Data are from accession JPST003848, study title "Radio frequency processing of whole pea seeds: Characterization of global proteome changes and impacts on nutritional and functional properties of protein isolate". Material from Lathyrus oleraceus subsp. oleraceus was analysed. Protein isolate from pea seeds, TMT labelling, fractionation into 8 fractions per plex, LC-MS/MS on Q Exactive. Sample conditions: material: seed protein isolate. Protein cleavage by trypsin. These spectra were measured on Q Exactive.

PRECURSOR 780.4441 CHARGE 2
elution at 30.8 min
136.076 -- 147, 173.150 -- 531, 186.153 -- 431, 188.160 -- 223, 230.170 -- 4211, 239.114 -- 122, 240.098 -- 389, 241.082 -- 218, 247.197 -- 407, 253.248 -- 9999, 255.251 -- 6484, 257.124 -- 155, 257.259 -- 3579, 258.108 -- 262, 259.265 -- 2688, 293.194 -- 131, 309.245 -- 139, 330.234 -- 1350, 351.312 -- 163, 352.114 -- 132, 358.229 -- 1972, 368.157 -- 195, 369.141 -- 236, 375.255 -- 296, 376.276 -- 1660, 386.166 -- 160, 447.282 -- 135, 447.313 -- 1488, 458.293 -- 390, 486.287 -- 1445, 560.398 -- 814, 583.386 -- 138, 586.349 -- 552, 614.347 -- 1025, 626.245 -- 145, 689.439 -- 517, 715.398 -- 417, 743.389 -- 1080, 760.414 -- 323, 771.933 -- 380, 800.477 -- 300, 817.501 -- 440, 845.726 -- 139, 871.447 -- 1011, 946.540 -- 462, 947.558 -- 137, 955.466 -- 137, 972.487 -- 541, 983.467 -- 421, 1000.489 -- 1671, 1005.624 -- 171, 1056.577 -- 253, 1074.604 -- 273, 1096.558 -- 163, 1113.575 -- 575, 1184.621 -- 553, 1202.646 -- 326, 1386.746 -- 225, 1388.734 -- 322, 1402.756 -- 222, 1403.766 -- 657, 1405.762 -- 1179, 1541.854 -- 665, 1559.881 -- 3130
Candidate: (+229.16)-QQQEQELAK(+229.16)
Match confidence: 99%
Alternative assignments: none close
Mods: a TMT 6/10/11-plex tag on the N-terminus and a TMT 6/10/11-plex tag on K9; Precursor error: +1.0 ppm; Explained intensity: 45%; Precursor neutral mass: 1558.874 Da; Order not shown by the fragments: none
Ions assigned: tag ion (230.170) | a1 (330.234) | b1 (358.229) | internal-QQE-H2O (368.157) | y1 (376.276) | internal-QQE (386.166) | y2 (447.313) | a2 (458.293) | b2 (486.287) | y3 (560.398) | a3 (586.349) | b3 (614.347) | y4 (689.439) | a4 (715.398) | b4 (743.389) | parent-NH3++ (771.933) | y5-NH3 (800.477) | y5 (817.501) | b5 (871.447) | y6 (946.540) | b6-NH3 (983.467) | b6 (1000.489) | y7 (1074.604) | b7 (1113.575) | b8 (1184.621) | parent (1559.881)